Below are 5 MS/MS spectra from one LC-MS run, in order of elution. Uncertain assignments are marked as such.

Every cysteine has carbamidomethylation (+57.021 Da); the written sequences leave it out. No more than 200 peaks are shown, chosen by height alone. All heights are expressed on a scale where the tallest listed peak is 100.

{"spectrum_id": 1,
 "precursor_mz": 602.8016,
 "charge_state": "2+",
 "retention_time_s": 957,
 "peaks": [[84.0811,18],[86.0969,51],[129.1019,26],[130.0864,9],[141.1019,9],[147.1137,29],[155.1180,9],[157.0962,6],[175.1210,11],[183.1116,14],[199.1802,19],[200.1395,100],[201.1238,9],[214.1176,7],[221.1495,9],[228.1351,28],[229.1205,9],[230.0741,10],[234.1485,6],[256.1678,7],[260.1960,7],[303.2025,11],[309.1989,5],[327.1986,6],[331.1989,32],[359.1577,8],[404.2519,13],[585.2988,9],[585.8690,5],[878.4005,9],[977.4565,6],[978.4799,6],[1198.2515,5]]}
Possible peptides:
  NIVNACTTPSK [99%]
Calculated mass: 1203.5918 Da
Cleavages seen: 5 of 10
Protein's organism: Streptococcus pneumoniae
Neutral mass: 1203.589 Da
Order not shown by the fragments: N1-I2, N4-T8
Fragment matches: 147.11 -> y1; 234.15 -> y2; 331.20 -> y3; 878.40 -> y8; 977.46 -> y9; 228.14 -> b2; 327.20 -> b3; 129.10 -> y1-H2O; 130.09 -> y1-NH3; 309.20 -> b3-H2O; 200.14 -> a2; 214.12 -> int(VN); 84.08 -> Imm-K-NH3; 86.10 -> Imm-L/I

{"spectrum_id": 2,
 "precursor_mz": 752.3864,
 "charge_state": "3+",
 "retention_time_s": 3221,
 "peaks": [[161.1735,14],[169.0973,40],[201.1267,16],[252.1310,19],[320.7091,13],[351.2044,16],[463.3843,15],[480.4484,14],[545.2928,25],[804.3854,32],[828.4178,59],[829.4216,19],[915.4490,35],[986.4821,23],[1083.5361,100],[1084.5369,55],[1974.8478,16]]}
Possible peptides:
  APTVPTHPSQGVPASPADEIQR [60%]
  other [40%]
Neutral mass: 2254.137 Da
Fragment matches: 828.42 -> y7; 915.45 -> y8; 986.48 -> y9; 1083.54 -> y10; 169.10 -> b2; 252.13 -> b3-H2O; 351.20 -> b4-H2O; 829.42 -> y7 isotope; 1084.54 -> y10 isotope

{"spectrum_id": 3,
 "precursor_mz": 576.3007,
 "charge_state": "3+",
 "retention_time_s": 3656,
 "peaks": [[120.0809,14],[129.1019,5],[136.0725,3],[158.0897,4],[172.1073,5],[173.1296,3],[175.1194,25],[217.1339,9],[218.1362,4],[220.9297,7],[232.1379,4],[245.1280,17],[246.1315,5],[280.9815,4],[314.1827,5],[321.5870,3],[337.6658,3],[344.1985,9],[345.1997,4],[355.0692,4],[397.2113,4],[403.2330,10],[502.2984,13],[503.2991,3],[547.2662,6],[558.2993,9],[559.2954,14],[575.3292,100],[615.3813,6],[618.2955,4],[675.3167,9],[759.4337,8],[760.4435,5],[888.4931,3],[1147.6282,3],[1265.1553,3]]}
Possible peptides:
  QIAHNAGFEGSIVIDR [90%]
Calculated mass: 1725.8798 Da
Cleavages seen: 6 of 15
Protein's organism: Streptococcus pneumoniae
Neutral mass: 1725.880 Da
Order not shown by the fragments: Q1-F8, G10-S11, I14-D15
Fragment matches: 175.12 -> y1; 403.23 -> y3; 502.30 -> y4; 615.38 -> y5; 759.43 -> y7; 888.49 -> y8; 158.09 -> y1-NH3; 547.27 -> b5-NH3; 618.30 -> b6-NH3; 675.32 -> b7-NH3; 337.67 -> b7-H2O 2+; 120.08 -> Imm-F; 503.30 -> y4 isotope; 760.44 -> y7 isotope

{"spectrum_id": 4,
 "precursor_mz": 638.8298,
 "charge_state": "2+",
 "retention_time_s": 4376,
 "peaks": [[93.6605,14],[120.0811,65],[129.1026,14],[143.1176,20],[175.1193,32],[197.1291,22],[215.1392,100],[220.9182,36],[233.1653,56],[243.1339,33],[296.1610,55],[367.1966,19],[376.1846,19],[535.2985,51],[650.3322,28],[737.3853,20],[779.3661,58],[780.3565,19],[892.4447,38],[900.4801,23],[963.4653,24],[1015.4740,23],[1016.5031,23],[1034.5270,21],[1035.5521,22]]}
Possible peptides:
  EIAALEDFVNR [99%]
Calculated mass: 1275.6459 Da
Cleavages seen: 6 of 10
Protein's organism: Streptococcus pneumoniae
Neutral mass: 1275.645 Da
Order not shown by the fragments: E1-I2, F8-N10
Fragment matches: 175.12 -> y1; 535.30 -> y4; 650.33 -> y5; 779.37 -> y6; 892.44 -> y7; 1034.53 -> y9; 243.13 -> b2; 1016.50 -> y9-H2O; 296.16 -> b3-H2O; 367.20 -> b4-H2O; 215.14 -> a2; 120.08 -> Imm-F

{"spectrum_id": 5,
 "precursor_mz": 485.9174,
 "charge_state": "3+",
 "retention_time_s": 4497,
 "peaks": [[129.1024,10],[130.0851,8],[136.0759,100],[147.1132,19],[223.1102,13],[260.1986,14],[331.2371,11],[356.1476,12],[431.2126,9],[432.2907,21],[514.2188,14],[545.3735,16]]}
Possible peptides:
  SPEEAYAYLTALK [90%]
Calculated mass: 1454.7293 Da
Cleavages seen: 6 of 12
Protein's organism: Streptococcus pneumoniae
Neutral mass: 1454.730 Da
Order not shown by the fragments: S1-A5, Y6-Y8
Fragment matches: 147.11 -> y1; 260.20 -> y2; 331.24 -> y3; 432.29 -> y4; 545.37 -> y5; 514.22 -> b5; 129.10 -> y1-H2O; 130.09 -> y1-NH3; 356.15 -> int(PEE); 136.08 -> Imm-Y

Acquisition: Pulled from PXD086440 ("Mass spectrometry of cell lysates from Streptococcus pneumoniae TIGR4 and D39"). Species in the dataset: Streptococcus pneumoniae TIGR4 and Streptococcus pneumoniae D39. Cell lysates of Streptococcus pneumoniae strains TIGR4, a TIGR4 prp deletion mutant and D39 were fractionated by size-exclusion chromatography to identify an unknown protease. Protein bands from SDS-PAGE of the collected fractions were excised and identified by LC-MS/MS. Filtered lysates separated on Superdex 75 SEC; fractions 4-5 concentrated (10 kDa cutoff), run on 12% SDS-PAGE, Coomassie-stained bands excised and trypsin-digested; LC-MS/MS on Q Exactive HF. The sample: strain: TIGR4; genotype: wild type; material: cell lysate; extract: size-exclusion fractions 4-5, >10 kDa, SDS-PAGE band. Digestion protease: trypsin. The experiment used Q Exactive HF as its mass spectrometer.